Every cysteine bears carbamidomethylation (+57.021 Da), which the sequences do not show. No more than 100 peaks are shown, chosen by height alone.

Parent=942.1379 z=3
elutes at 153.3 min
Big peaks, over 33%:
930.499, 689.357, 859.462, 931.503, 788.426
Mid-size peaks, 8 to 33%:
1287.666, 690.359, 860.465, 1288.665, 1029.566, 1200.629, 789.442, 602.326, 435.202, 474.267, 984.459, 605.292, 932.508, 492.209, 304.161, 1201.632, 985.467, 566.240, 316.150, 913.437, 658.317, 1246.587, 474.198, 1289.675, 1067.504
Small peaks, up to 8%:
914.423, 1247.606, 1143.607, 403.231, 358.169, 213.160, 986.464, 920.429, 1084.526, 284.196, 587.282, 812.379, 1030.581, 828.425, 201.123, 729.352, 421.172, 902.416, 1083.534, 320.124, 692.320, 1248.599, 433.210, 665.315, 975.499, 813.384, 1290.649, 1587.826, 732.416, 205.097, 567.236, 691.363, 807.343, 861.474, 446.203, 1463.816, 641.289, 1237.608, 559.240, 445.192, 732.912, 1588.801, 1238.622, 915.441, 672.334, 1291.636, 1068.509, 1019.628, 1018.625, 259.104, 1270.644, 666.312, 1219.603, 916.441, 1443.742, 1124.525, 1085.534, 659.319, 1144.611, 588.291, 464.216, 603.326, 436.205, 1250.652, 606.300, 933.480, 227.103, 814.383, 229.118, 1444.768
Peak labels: y(2)+ = 304.161, y(3)+ = 403.231, y(4)+ = 474.267, y(5)+ = 602.326, y(6)+ = 689.357, y(7)+ = 788.426, y(8)+ = 859.462, y(9)+ = 930.499, y(10)+ = 1029.566, y(11)+ = 1143.607, y(12)+ = 1200.629, y(13)+ = 1287.666, y(15)+ = 1443.742, b(2)+ = 205.097, b(3)+ = 320.124, b(4)+ = 421.172, b(5)+ = 492.209, b(6)+ = 605.292, b(7)+ = 692.320, b(8)+ = 807.343, b(9)+ = 920.429, b(10)+ = 1067.504, b(11)+ = 1124.525, b(12)+ = 1237.608, y(6)-NH3+ = 672.334, y(13)-NH3+ = 1270.644, b(5)-H2O+ = 474.198, b(6)-H2O+ = 587.282, b(12)-H2O+ = 1219.603, a(5)+ = 464.216, internal LS = 201.123, internal DL = 229.118, internal SGN = 259.104, internal LSD = 316.150, internal VSGN = 358.169, internal DLFG = 433.210, b(6)-H2O+ M+1 = 588.291, y(5)+ M+1 = 603.326, b(6)+ M+1 = 606.300, y(6)+ M+1 = 690.359, y(6)+ M+2 = 691.363, y(8)+ M+1 = 860.465, y(8)+ M+2 = 861.474, y(9)+ M+1 = 931.503, y(9)+ M+2 = 932.508, b(10)+ M+1 = 1068.509, y(11)+ M+1 = 1144.611, y(12)+ M+1 = 1201.632, y(13)+ M+1 = 1288.665, y(13)+ M+2 = 1289.675
Peptide matches:
* GFDTALSDLFGLGSGVSGNVAAVSQAVER (prob. 99%)
PTMs: none; Chemical formula: C122H194N34O43; Calculated monoisotopic mass: 2823.4039 Da; Mass error: -4.3 ppm; Explained intensity: 69%; Bond coverage: 24 of 28; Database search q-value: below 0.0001; Precursor neutral mass: 2823.392 Da
Further peaks fit a co-eluting peptide: VLALKPDPLASLEDIYVATFVMCQK [z=3] - b(2)+ = 213.160, b(3)+ = 284.196, y(3)+ = 435.202, y(4)+ = 566.240, y(5)+ = 665.315, y(6)+ = 812.379, y(8)+ = 984.459, b(10)+ = 1018.625, y(9)+ = 1083.534, y(10)+ = 1246.587

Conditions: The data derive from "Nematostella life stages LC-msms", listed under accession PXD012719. Sample origin: Nematostella vectensis. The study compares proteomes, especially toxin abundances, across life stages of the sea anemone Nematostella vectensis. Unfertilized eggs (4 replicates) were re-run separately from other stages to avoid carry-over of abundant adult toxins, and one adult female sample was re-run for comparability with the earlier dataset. Proteolysis: trypsin. The instrument in this experiment was Q Exactive; ions were fragmented by HCD.